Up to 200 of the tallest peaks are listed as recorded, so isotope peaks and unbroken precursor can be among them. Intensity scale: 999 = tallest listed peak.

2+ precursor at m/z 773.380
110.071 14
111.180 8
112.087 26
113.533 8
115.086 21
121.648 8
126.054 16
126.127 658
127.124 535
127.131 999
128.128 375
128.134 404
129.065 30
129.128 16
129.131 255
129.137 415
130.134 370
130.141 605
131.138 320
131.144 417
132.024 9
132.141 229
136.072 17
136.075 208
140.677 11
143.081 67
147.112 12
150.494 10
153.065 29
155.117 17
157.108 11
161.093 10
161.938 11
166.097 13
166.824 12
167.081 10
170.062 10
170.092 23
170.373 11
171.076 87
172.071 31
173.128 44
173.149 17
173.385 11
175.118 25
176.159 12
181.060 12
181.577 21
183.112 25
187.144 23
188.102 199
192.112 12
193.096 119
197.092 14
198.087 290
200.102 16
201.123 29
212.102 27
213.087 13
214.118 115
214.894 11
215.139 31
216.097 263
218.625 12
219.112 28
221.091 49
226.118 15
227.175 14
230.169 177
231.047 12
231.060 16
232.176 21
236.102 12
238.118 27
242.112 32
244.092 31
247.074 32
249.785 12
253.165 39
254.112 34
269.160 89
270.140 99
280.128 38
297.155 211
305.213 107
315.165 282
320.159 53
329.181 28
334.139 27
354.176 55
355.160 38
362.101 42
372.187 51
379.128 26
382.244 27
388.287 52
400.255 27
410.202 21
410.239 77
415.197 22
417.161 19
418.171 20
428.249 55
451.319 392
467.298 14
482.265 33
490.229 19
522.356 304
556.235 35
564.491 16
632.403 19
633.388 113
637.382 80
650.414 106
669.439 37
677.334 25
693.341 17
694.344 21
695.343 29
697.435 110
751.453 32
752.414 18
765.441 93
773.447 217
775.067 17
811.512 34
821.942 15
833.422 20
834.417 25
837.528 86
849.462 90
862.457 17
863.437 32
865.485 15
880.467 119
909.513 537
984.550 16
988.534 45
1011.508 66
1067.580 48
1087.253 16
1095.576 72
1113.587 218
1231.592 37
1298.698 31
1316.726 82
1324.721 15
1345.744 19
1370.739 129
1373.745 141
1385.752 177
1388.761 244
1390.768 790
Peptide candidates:
1. NTVGYMDDQAK[+304.2071] 99%
Modifications: a TMTpro tag on K11 | Formula: C59[13C]7H105N15[15N]2O23S | Calculated monoisotopic mass: 1544.7465 Da | Explained intensity: 60% | Cleavages seen: 9 of 10 | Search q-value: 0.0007 | Stretches of unproven order: N1-T2
Peaks accounted for: 126.127 -> reporter ion; 127.124 -> reporter ion; 127.131 -> reporter ion; 128.128 -> reporter ion; 128.134 -> reporter ion; 129.128 -> reporter ion; 129.131 -> reporter ion; 129.137 -> reporter ion; 130.134 -> reporter ion; 130.141 -> reporter ion; 131.138 -> reporter ion; 131.144 -> reporter ion; 132.141 -> reporter ion; 136.075 -> imm. Y; 188.102 -> a_2; 198.087 -> b_2-H2O; 216.097 -> b_2; 297.155 -> b_3-H2O; 305.213 -> whole tag; 315.165 -> b_3; 320.159 -> internal VGY; 354.176 -> b_4-H2O; 355.160 -> b_4-NH3; 362.101 -> internal MDD; 372.187 -> b_4; 451.319 -> y_1; 522.356 -> y_2; 632.403 -> y_3-H2O; 633.388 -> y_3-NH3; 650.414 -> y_3; 765.441 -> y_4; 862.457 -> y_5-H2O; 863.437 -> y_5-NH3; 880.467 -> y_5; 1011.508 -> y_6; 1231.592 -> y_8

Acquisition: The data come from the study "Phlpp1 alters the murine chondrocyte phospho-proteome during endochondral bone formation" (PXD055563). The sample was taken from Mus musculus. Sample conditions: material: chondrocytes; extract: total protein (unenriched); fraction: 10. The proteins underwent trypsin digestion. What were the spectra measured on? Orbitrap Fusion Lumos.